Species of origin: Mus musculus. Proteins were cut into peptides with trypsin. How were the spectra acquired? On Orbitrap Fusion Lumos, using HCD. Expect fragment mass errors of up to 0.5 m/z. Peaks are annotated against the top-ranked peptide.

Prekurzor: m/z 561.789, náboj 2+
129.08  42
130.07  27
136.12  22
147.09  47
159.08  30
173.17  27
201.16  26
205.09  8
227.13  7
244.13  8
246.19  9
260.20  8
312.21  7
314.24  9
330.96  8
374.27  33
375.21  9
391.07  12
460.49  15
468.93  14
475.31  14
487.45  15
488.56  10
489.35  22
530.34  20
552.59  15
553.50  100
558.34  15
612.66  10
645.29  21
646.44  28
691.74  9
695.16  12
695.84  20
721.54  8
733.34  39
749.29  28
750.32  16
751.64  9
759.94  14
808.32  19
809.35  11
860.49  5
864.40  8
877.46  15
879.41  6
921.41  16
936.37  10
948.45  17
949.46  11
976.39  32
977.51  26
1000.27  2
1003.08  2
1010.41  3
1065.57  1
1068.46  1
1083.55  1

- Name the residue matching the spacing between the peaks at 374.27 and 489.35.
  The peaks are 115.08 apart, matching aspartate (D) with residue mass 115.03.

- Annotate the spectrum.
  y1 +K (147.09) | y2 +V (246.19) | y4 +AG (374.27) | y5 +D (489.35) | y6 +R (645.29) | y8 +SF (879.41) | y9 +G (936.37) | y9++ (468.93) | b2 +WG (244.13) | b3 +S (330.96) | b6 +FRD (749.29) | b8 +AG (877.46) | b9 +V (976.39) | y1-H2O (129.08) | b2-NH3 (227.13) | b8-NH3 (860.49) | precursor-H2O++ (552.59) | y4 isotope (375.21) | b6 isotope (750.32)

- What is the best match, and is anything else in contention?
  WGSFRDAGVK (very strong, 99%)

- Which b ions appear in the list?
  b2, b3, b6, b8 and b9.

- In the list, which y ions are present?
  y1, y2, y4, y5, y6, y8 and y9.